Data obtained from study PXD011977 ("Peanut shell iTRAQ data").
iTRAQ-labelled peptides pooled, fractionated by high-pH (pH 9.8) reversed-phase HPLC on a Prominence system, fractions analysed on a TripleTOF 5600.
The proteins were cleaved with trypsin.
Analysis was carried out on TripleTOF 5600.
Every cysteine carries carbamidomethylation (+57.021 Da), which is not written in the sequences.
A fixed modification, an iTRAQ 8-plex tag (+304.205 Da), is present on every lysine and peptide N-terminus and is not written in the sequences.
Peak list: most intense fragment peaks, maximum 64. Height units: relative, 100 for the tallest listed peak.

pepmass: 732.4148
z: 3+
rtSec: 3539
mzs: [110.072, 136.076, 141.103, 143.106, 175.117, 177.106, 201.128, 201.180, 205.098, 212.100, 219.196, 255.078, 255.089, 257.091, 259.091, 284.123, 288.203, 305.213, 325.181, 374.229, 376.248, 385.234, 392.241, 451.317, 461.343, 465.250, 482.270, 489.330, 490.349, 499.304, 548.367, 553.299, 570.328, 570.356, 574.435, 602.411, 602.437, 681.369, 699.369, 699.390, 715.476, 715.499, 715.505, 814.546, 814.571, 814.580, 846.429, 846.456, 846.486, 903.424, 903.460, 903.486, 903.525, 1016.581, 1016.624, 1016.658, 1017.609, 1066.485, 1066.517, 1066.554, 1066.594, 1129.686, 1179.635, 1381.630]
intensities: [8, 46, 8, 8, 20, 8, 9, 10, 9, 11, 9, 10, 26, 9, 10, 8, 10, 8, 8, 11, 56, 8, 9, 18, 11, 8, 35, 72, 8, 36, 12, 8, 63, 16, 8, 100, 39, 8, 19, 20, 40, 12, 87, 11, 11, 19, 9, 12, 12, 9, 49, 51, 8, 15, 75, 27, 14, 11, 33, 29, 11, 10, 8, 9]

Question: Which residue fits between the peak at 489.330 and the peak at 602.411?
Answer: The difference is 113.081, which corresponds to leucine or isoleucine (L/I), residue mass 113.084.

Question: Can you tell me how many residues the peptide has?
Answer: Peptide length = 17 residues.

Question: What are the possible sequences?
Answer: ALILISDVFGYEAPNLR 99%

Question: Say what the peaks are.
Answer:
136.076,Imm-Y
175.117,y1
288.203,y2
376.248,b1
461.343,a2
482.270,y4-NH3
489.330,b2
499.304,y4
553.299,y5-NH3
570.328,y5
602.411,b3
681.369,y6-H2O
699.369,y6
715.499,b4
1066.517,y9
1129.686,b8

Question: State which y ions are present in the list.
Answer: y1, y2, y4, y5, y6 and y9.

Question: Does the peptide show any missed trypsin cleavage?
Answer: None present.

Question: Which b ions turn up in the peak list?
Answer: b1, b2, b3, b4 and b8.